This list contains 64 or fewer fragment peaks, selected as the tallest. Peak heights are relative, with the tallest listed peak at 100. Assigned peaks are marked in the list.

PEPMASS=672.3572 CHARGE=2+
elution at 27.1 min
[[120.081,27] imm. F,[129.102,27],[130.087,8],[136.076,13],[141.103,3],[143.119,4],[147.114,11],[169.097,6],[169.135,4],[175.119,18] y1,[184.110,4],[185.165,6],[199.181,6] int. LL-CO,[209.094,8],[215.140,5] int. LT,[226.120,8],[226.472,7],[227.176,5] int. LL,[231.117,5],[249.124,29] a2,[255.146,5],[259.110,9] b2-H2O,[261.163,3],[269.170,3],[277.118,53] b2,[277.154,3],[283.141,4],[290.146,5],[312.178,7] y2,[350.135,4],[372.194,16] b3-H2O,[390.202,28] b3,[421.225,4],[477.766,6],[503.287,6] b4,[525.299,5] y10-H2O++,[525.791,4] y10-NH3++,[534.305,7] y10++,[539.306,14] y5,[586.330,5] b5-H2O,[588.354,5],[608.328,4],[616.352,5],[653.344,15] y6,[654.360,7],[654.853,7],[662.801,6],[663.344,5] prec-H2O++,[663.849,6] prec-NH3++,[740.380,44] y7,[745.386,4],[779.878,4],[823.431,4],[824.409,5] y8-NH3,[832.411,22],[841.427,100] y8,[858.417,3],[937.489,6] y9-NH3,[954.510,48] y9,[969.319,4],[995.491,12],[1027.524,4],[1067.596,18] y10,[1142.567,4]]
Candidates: {"EFLLTSNGAVHR": "99%"}
Elemental formula: C59H94N18O18 | Precursor mass error: +0.4 ppm | Intensity explained: 67% | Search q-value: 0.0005 | Observed mass: 1342.700 Da

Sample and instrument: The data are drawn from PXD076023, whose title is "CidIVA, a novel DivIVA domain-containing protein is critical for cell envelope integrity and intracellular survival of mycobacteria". Protease used: trypsin. Spectra were recorded on orbitrap using HCD fragmentation.